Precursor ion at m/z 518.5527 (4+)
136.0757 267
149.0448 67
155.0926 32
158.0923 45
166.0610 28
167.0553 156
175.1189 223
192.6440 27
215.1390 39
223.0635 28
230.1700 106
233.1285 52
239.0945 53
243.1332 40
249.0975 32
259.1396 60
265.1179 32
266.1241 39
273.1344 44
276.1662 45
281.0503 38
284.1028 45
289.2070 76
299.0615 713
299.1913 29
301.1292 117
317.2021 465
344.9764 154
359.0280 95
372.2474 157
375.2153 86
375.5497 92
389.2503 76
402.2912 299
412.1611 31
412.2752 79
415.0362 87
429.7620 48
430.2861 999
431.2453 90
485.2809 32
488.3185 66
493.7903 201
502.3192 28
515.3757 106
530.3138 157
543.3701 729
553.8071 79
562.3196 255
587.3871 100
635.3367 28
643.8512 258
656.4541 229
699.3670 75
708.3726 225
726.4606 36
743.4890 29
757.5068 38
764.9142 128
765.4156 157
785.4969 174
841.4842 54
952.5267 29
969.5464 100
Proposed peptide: [TMT6plex]-SIILEYHQDRVVLTR - 99%
Mods: a TMT 6/10/11-plex tag on the N-terminus
Calculated monoisotopic mass: 2070.1789 Da
Share of listed intensity explained: 76%
Protein match: Mucin-5AC (MUC5AC, P98088)
Protein's organism: Homo sapiens
Observed mass: 2070.182 Da
Stretches of unproven order: none
What each peak is:
136.0757 267 Y immonium
149.0448 67 ?
155.0926 32 ?
158.0923 45 y1-NH3
166.0610 28 ?
167.0553 156 ?
175.1189 223 y1
192.6440 27 ?
215.1390 39 int LT
223.0635 28 ?
230.1700 106 whole tag
233.1285 52 ?
239.0945 53 ?
243.1332 40 int LE
249.0975 32 ?
259.1396 60 y2-NH3
265.1179 32 ?
266.1241 39 int HQ
273.1344 44 int YH-CO
276.1662 45 y2
281.0503 38 ?
284.1028 45 ?
289.2070 76 a1
299.0615 713 ?
299.1913 29 ?
301.1292 117 int YH
317.2021 465 b1
344.9764 154 ?
359.0280 95 ?
372.2474 157 y6²⁺
375.2153 86 y9³⁺
375.5497 92 y9³⁺ 13C
389.2503 76 y3
402.2912 299 a2
412.1611 31 ?
412.2752 79 b2-H2O
415.0362 87 ?
429.7620 48 y7²⁺
430.2861 999 b2
431.2453 90 ?
485.2809 32 y8-NH3²⁺
488.3185 66 y4
493.7903 201 y8²⁺
502.3192 28 ?
515.3757 106 a3
530.3138 157 ?
543.3701 729 b3
553.8071 79 y9-NH3²⁺
562.3196 255 y9²⁺
587.3871 100 y5
635.3367 28 y10-NH3²⁺
643.8512 258 y10²⁺
656.4541 229 b4
699.3670 75 y11-H2O²⁺
708.3726 225 y11²⁺
726.4606 36 y6-NH3
743.4890 29 y6
757.5068 38 a5
764.9142 128 y12²⁺
765.4156 157 y12²⁺ 13C
785.4969 174 b5
841.4842 54 y7-NH3
952.5267 29 ?
969.5464 100 y8-NH3

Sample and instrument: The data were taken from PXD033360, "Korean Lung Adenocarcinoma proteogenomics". Organism(s): Homo sapiens. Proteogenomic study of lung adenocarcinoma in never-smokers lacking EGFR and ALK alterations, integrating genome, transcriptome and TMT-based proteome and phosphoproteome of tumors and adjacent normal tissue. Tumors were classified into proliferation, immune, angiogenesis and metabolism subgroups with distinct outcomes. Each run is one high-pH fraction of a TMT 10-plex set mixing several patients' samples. Sample conditions: material: lung tissue; clinical group: never-smoker lung adenocarcinoma without EGFR or ALK alteration; extract: tryptic peptides, high-pH reversed-phase fraction, global proteome; fraction: 7. Peptides were generated by digestion with trypsin. Acquisition: HCD on Q Exactive.